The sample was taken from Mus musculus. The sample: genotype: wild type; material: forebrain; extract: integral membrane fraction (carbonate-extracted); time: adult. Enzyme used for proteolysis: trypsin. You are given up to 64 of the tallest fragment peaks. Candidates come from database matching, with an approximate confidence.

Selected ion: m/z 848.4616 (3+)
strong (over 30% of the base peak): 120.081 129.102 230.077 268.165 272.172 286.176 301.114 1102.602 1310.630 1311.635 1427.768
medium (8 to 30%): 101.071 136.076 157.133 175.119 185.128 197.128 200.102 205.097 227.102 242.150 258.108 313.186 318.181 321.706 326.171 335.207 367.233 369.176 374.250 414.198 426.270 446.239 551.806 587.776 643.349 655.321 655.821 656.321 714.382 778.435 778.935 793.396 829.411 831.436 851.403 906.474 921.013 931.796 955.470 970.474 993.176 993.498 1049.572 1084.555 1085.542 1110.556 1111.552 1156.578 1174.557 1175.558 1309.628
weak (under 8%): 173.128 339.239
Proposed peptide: FGLQEQATLKPLDPVLC[Trioxidation]TLRPR (prob. 0.85) / something else (prob. 0.15)
Modifications: trioxidation on C17
Molecular formula: C112H187N31O34S
Error: +2.1 ppm
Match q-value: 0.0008
Protein match: Cholesterol 24-hydroxylase (Cyp46a1, Q9WVK8)
Observed mass: 2542.363 Da
Order not shown by the fragments: F1-G2, E5-Q6, A7-L9, P11-D13, P14-V15, T18-R20
Annotation:
  101.07 Q immonium
  120.08 F immonium
  175.12 y1
  205.10 b2
  268.17 internal ATL-H2O
  272.17 y2
  286.18 internal ATL
  318.18 b3
  321.71 y5²⁺
  326.17 internal PLD
  339.24 internal LKP
  446.24 b4
  551.81 y9²⁺
  714.38 y12²⁺
  778.44 y13²⁺
  778.94 y13²⁺ iso1
  793.40 y6
  906.47 y7
  921.01 y16²⁺
  993.50 b18-NH3²⁺
  1049.57 y18²⁺
  1102.60 y9
  1427.77 y12